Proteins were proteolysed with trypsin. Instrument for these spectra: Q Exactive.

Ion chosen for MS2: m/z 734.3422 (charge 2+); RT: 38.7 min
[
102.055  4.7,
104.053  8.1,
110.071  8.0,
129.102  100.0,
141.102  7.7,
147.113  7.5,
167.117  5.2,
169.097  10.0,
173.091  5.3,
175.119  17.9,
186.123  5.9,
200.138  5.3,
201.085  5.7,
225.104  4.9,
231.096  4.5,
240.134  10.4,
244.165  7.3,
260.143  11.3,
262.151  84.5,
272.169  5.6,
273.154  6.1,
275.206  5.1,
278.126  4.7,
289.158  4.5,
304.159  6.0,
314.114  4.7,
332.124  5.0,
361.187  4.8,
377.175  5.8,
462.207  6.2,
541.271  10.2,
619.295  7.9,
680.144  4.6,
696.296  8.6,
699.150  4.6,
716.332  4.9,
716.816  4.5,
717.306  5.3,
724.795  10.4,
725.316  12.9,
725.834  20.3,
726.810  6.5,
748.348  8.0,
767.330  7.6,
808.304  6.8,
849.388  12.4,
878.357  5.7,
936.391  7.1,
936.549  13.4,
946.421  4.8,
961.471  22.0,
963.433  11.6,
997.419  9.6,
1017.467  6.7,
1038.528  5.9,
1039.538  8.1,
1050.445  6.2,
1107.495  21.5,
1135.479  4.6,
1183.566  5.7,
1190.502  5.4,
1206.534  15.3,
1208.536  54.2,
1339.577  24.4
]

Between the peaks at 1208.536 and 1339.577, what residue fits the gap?
A gap of 131.041 fits methionine (M), residue mass 131.040.

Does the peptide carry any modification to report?
Nope.

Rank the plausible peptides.
#1 KMTGSNTEEIDSR (0.99)

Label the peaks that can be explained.
y2 (262.151), y11 (1208.536), y12 (1339.577), y10 (1107.495), precursor-NH3 2+ (725.834), y1 (175.119), b11 (1206.534), b8 (849.388), y8 (963.433), b2 (260.143), imm M (104.053), y6 (748.348), b6 (619.295), y3 (377.175), b3 (361.187), y8-NH3 (946.421), imm E (102.055), TE internal (231.096)

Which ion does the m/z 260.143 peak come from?
m/z 260.143, ion b2, the first 2 residues (KM), charge 1+.

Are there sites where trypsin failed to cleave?
The peptide has 1, after K1.

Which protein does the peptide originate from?
Oxidation resistance protein 1 (OXR1, A0A5F7ZXG1, Macaca mulatta), residues 303 to 315 (shared; other genes: 1).